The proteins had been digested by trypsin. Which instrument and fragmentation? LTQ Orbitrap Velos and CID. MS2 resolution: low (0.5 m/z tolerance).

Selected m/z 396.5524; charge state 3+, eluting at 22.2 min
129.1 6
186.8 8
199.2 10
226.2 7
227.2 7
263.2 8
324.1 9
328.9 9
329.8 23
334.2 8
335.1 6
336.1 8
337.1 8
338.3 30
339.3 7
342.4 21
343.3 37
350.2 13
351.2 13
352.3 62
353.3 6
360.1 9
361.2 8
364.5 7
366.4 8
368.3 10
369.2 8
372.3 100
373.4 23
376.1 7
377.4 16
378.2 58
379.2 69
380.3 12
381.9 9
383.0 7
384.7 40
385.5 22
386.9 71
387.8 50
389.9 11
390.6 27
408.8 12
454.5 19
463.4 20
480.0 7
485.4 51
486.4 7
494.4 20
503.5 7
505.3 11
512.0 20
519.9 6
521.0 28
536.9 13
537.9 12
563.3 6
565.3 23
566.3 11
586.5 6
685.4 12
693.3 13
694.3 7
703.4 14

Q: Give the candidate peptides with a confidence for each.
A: FDKNPTIPQK
Posterior probability: 99%

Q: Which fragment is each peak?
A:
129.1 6 ?
186.8 8 y3^2
199.2 10 ?
226.2 7 ?
227.2 7 ?
263.2 8 b2
324.1 9 ?
328.9 9 ?
329.8 23 ?
334.2 8 ?
335.1 6 ?
336.1 8 ?
337.1 8 ?
338.3 30 ?
339.3 7 ?
342.4 21 y6^2
343.3 37 b6-H2O^2
350.2 13 ?
351.2 13 ?
352.3 62 b6^2
353.3 6 ?
360.1 9 ?
361.2 8 ?
364.5 7 ?
366.4 8 ?
368.3 10 ?
369.2 8 ?
372.3 100 y3
373.4 23 y3 iso1
376.1 7 ?
377.4 16 ?
378.2 58 ?
379.2 69 ?
380.3 12 ?
381.9 9 ?
383.0 7 ?
384.7 40 ?
385.5 22 ?
386.9 71 ?
387.8 50 ?
389.9 11 ?
390.6 27 ?
408.8 12 b7^2
454.5 19 ?
463.4 20 y8^2
480.0 7 ?
485.4 51 y4
486.4 7 y4 iso1
494.4 20 ?
503.5 7 ?
505.3 11 b4
512.0 20 ?
519.9 6 ?
521.0 28 y9^2
536.9 13 ?
537.9 12 ?
563.3 6 ?
565.3 23 ?
566.3 11 ?
586.5 6 y5
685.4 12 ?
693.3 13 ?
694.3 7 ?
703.4 14 b6

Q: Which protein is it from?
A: Uncharacterized protein (JK351_19775, A0A8T5CJA7), residues 176 to 185.